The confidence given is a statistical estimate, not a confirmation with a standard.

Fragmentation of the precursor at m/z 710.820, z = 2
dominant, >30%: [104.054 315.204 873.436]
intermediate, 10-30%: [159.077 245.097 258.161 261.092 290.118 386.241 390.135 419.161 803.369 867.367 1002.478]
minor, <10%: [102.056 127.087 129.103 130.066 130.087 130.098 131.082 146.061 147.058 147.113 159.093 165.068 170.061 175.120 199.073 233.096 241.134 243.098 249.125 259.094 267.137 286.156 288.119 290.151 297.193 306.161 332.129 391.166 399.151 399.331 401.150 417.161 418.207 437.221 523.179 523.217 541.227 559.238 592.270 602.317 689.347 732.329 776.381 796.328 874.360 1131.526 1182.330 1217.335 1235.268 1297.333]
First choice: SAMEEPSSSEAPAK
Confidence: near certain
Calculated mass: 1419.6188 Da; Share of listed intensity explained: 65%; Bond coverage: 10 of 13; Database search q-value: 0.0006; Protein match: Pleckstrin homology domain-containing family G member 3 (PLEKHG3, A1L390); Location: 34-47
Matched peaks:
y9 873.436
M immonium 104.054
y3 315.204
int(ME) 261.092
int(MEE) 390.135
y10 1002.478
b2 159.077
y4 386.241
b4 419.161
b3 290.118
y11 1131.526
y9^2+ 437.221
int(ME-CO) 233.096
int(PSSSEA) 559.238
a2 131.082
int(EE) 259.094
a4 391.166
y1-H2O 129.103
y1-NH3 130.087
int(SEA) 288.119
y1 147.113
E immonium 102.056
b4-H2O 401.150
y6 602.317
int(AME) 332.129
y3-H2O 297.193
y8 776.381
y7 689.347

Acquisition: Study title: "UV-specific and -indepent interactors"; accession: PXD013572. Sample species: Homo sapiens. Recorded for this sample: strain: U2OS Flp-In/T-REx; material: cells, chromatin-enriched fraction; treatment: UV-C irradiation; dose: 20 J/m2; time: 1 h after UV; medium: DMEM with 10% fetal bovine serum. Proteolysis was carried out with trypsin. The instrument was Q Exactive, and the fragmentation method was HCD.